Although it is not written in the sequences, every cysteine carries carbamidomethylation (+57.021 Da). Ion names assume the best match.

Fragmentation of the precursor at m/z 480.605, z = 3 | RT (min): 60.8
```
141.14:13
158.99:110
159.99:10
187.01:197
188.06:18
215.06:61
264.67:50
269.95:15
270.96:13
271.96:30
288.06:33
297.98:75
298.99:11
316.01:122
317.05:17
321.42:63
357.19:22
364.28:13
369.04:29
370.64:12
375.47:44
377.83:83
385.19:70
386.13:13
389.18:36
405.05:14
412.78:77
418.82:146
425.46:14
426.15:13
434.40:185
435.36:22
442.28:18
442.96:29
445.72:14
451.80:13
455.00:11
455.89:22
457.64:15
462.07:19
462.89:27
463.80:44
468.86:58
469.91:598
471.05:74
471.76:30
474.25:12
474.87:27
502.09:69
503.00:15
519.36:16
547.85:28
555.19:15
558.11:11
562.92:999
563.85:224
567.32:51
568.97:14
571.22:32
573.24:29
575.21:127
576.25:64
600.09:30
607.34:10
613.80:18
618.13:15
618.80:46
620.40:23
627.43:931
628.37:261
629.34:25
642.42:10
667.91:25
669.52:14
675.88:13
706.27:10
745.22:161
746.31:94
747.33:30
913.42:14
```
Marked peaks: 562.92 y10(2+), 627.43 y11(2+), 469.91 y9(2+), 187.01 b2, 434.40 y8(2+), 418.82 y11(3+), 316.01 b3, 158.99 imm(W), 377.83 y7(2+), 297.98 b3-18, 502.09 b4, 321.42 y6(2+), 264.67 y5(2+), 288.06 a3, 271.96 y2, 573.24 b5, 503.00 b4 13C
Proposed peptide: DAEWALLIGAKPR
Assignment confidence: 0.99
Modifications: none; Elemental formula: C66H106N18O18; Calculated monoisotopic mass: 1438.7932 Da; Explained intensity: 62%; Backbone bonds with an ion: 8 of 12; Measured neutral mass: 1438.793 Da

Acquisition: Proteins were subjected to digestion with trypsin. Dissociation method: CID. Expect fragment mass errors of up to 0.5 m/z.